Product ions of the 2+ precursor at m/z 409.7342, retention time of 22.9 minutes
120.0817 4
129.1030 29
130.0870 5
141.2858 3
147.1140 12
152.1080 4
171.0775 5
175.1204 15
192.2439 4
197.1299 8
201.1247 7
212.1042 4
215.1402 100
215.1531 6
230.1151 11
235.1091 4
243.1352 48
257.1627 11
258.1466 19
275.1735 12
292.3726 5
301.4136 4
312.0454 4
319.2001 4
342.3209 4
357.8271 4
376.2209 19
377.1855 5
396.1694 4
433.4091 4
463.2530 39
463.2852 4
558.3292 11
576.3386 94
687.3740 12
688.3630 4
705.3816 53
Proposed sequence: LELSTQK
Est. probability: 99%
Mods: none
Elemental formula: C35H63N9O13
Theoretical neutral mass: 817.4545 Da
Precursor error: -0.8 ppm
Explained intensity: 83%
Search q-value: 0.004
Source protein: Liprin-alpha-1 isoform X1 (LOC113500255, A0A7E5W8E7)
Position in protein: 364-370
Taxon: Trichoplusia ni
Measured neutral mass: 817.454 Da
Residues the ladder does not order: none
Matched peaks: 129.10 y1-H2O; 130.09 y1-NH3; 147.11 y1; 201.12 int LS; 212.10 int TQ-H2O; 215.14 a2; 230.12 int TQ; 243.14 b2; 257.16 y2-H2O; 258.15 y2-NH3; 275.17 y2; 376.22 y3; 463.25 y4; 558.33 y5-H2O; 576.34 y5; 687.37 y6-H2O; 705.38 y6

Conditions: Sampled organism(s): Trichoplusia ni. The sample: strain: High Five cells; material: purified recombinant human UBR4/KCMF1/CALM1 complex with copurified insect proteins; extract: HisTrap affinity and size-exclusion purification. Protease for the digest: trypsin. The instrument was Orbitrap Exploris 480, and the fragmentation method was HCD.